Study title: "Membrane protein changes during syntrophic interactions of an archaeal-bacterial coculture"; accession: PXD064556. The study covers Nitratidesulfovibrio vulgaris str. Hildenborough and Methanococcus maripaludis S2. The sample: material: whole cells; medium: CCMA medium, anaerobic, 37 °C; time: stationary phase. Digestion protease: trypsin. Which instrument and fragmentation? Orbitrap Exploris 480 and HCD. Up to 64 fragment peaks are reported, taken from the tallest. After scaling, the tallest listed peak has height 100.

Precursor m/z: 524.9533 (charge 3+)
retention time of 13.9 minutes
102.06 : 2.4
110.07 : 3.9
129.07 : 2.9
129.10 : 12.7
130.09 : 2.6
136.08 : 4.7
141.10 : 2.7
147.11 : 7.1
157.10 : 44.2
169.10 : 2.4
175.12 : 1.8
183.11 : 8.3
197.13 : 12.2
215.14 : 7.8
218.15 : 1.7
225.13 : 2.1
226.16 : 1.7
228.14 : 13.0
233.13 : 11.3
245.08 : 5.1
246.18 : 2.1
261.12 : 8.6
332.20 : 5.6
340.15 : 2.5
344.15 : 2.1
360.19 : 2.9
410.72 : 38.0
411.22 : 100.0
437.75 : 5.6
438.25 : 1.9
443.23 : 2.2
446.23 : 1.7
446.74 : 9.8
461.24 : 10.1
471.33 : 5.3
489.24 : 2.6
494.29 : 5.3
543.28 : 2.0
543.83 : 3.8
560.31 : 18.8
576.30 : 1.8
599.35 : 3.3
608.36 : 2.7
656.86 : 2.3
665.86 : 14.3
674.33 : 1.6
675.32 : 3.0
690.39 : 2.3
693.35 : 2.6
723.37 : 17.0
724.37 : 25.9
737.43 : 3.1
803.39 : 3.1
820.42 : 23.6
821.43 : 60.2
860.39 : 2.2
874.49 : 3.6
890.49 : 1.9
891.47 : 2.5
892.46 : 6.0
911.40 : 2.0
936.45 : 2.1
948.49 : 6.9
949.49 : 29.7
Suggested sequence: EIDEVLHEHPKVK - 0.90
PTMs: none
Elemental formula: C70H113N19O22
Monoisotopic mass: 1571.8308 Da
Mass error: +4.6 ppm
Intensity explained: 15%
Protein: Long-chain-fatty-acid--CoA ligase (fadD, Q72C31)
Species: Nitratidesulfovibrio vulgaris
Observed mass: 1571.838 Da
Order taken from the database: E1-I2, E8-H9, P10-K11
Assigned peaks: 102.06 [a1] | 110.07 [immonium H] | 129.10 [y1-H2O] | 130.09 [y1-NH3] | 147.11 [y1] | 215.14 [a2] | 225.13 [b2-H2O] | 246.18 [y2] | 340.15 [b3-H2O] | 437.75 [y7++] | 471.33 [y4] | 494.29 [y8++] | 543.83 [y9++] | 599.35 [y10-H2O++] | 608.36 [y10++] | 656.86 [y11-H2O++] | 665.86 [y11++] | 737.43 [y6] | 874.49 [y7]
Apparently also in the isolation window: VGAPYVENAK (2+), giving 157.10 [b2] | 218.15 [y2] | 228.14 [b3] | 332.20 [y3] | 461.24 [y4] | 560.31 [y5] | 723.37 [y6] | 820.42 [y7] | 891.47 [y8] | 948.49 [y9]